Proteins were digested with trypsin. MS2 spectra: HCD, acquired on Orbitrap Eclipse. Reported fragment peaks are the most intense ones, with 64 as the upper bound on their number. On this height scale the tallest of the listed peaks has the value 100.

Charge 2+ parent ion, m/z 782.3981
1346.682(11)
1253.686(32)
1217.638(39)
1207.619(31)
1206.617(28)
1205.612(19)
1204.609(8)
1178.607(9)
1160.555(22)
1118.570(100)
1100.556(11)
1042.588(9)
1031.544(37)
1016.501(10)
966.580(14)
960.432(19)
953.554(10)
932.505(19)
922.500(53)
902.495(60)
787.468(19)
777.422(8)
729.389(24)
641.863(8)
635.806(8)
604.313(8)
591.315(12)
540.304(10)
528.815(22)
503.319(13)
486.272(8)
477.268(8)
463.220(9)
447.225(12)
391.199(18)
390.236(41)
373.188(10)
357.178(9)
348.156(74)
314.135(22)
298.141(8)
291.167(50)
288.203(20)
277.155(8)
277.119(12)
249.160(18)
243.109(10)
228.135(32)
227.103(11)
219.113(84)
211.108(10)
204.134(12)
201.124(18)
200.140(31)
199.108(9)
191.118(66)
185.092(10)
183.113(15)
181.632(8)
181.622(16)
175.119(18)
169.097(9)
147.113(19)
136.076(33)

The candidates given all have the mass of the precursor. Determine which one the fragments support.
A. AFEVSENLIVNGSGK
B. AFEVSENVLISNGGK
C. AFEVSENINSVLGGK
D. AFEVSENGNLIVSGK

(D)

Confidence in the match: fairly high
Fragment annotation: b2 = 219.113 | b3 = 348.156 | a2 = 191.118 | y3 = 291.167 | y4 = 390.236 | y1 = 147.113 | y8 = 787.468 | y5 = 503.319 | y2 = 204.134 | b4 = 447.225 | y11-NH3 = 1100.556 | internal-FEVS = 463.220